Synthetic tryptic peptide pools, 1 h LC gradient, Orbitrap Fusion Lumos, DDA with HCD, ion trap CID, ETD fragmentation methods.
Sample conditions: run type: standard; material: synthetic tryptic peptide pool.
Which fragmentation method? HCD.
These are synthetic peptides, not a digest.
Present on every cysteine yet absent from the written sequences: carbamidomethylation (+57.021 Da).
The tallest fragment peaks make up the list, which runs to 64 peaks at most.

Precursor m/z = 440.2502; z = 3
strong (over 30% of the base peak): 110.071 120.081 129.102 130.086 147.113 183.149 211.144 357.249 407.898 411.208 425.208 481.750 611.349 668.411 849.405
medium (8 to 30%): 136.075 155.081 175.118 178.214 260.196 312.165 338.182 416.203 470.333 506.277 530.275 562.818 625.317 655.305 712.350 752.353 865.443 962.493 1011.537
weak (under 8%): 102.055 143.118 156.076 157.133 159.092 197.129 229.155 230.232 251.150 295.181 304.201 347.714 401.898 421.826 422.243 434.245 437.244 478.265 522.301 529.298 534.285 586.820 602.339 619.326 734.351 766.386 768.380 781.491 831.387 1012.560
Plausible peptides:
1. PPLSTESHIPLK | 99%
PTMs: none
Chemical formula: C60H99N15O18
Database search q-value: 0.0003
Neutral mass: 1317.729 Da
Termini: one end was not made by the enzyme
Order taken from the database: S4-E6
Assigned peaks:
mz,ion
147.113,y1
260.196,y2
357.249,y3
470.333,y4
304.201,y5^2
347.714,y6^2
1011.537,y9
506.277,y9^2
562.818,y10^2
611.349,y11^2
407.898,y11^3
625.317,b6
712.350,b7
849.405,b8
425.208,b8^2
962.493,b9
481.750,b9^2
530.275,b10^2
586.820,b11^2
129.102,y1-18
130.086,y1-17
602.339,y11-18^2
478.265,b5-18
416.203,b8-18^2
434.245,precursor-18^3
183.149,internal PL-28
211.144,internal PL
251.150,internal HI
338.182,internal SHI
102.055,imm(E)
110.071,imm(H)